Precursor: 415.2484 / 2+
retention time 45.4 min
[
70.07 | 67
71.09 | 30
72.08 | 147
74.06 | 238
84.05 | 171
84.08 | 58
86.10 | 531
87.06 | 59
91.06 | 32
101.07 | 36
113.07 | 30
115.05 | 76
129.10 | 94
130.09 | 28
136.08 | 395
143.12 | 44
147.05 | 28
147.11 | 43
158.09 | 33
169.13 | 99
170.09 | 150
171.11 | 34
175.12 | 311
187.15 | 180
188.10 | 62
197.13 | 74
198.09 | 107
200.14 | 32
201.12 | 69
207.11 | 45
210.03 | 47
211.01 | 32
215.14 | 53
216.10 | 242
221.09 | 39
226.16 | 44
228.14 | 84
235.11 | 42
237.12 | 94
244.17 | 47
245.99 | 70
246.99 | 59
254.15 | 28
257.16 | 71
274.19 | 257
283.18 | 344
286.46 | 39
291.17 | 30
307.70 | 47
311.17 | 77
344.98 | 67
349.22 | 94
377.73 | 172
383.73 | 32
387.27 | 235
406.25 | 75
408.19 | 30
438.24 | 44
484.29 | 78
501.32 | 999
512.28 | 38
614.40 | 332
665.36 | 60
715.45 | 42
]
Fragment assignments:
  175.12 y1
  274.19 y2
  387.27 y3
  501.32 y4
  614.40 y5
  307.70 y5++
  715.45 y6
  115.05 b2
  216.10 b3
  158.09 y1-NH3
  257.16 y2-NH3
  484.29 y4-NH3
  349.22 y6-H2O++
  377.73 y7-H2O++
  198.09 b3-H2O
  311.17 b4-H2O
  87.06 a2
  188.10 a3
  406.25 prec-H2O++
  187.15 int(TL-CO)
  197.13 int(TL-H2O)
  200.14 int(LN-CO)
  215.14 int(TL)
  228.14 int(LN)
  72.08 imm(V)
  74.06 imm(T)
  86.10 imm(L/I)
Candidate peptides:
1) GGTLNIVR (99%)
Chemical formula: C35H64N12O11 | Precursor mass error: +0.6 ppm | Cleavages seen: 6 of 7 | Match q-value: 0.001 | Observed mass: 828.482 Da

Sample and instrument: Enzyme used for proteolysis: trypsin. The spectra were recorded on Q Exactive.